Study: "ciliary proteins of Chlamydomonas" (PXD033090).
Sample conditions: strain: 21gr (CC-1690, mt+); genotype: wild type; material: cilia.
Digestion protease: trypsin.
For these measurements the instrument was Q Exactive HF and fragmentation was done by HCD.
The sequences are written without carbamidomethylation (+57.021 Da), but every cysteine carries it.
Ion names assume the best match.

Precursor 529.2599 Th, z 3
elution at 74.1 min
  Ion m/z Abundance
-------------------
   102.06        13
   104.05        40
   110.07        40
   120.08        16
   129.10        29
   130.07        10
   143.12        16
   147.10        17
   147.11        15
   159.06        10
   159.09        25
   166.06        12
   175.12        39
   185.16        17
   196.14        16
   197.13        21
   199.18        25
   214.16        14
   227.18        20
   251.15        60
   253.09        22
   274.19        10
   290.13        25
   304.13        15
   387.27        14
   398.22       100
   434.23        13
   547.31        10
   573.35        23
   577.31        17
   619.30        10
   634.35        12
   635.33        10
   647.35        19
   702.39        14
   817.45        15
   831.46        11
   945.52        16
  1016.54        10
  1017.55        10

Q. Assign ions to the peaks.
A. y1 +R = 175.12, y2 +V = 274.19, y3 +L = 387.27, y4 +W = 573.35, y5 +E = 702.39, y7 +DK = 945.52, y9(2+) +HA = 577.31, a2 = 290.13, immonium E = 102.06, immonium M = 104.05, immonium H = 110.07, immonium W = 159.09

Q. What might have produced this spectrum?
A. MWDHADKEWLVR
Confidence in the match: very high, 99%